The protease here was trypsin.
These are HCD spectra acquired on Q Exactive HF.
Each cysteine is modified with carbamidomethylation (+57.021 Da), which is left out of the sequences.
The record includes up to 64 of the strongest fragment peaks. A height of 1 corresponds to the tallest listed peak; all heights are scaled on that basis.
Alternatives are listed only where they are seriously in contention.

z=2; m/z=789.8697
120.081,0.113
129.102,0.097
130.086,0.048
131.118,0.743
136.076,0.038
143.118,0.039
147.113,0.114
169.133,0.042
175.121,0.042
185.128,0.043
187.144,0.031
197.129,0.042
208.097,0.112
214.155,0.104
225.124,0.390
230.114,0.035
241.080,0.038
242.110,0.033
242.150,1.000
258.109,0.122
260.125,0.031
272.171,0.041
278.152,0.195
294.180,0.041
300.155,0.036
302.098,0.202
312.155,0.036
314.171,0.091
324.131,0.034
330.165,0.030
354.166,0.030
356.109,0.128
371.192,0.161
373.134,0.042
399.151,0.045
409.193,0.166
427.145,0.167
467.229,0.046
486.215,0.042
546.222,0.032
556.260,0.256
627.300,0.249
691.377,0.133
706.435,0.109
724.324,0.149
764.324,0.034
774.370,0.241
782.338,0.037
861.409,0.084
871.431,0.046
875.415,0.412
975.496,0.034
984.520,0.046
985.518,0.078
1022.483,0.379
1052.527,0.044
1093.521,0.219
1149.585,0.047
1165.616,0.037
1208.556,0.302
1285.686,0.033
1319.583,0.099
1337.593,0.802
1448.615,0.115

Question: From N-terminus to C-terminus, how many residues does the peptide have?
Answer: It has 13 residues.

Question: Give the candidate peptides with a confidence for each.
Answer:
#1 LQEDAFTFAFMMK - secure, 99%

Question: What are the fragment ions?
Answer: b2 at 242.150 | y11 at 1337.593 | y7 at 875.415 | b2-NH3 at 225.124 | y8 at 1022.483 | y10 at 1208.556 | y4 at 556.260 | y5 at 627.300 | y6 at 774.370 | y9 at 1093.521 | y2 at 278.152 | y3 at 409.193 | b3 at 371.192 | y12-H2O²⁺ at 724.324 | internal QE at 258.109 | y12-NH3 at 1448.615 | y1 at 147.113 | imm(F) at 120.081 | a2 at 214.155 | y11-H2O at 1319.583 | y1-H2O at 129.102 | y1-NH3 at 130.086 | internal AFTF at 467.229 | internal QED at 373.134 | b4 at 486.215 | internal QE-CO at 230.114 | b3-NH3 at 354.166
Further peaks fit a co-eluting peptide: DAHYLTGLLPPVILSQDVQER [z=3] - y1 at 175.121 | b3 at 324.131 | y7 at 861.409 | b8 at 871.431 | b9 at 984.520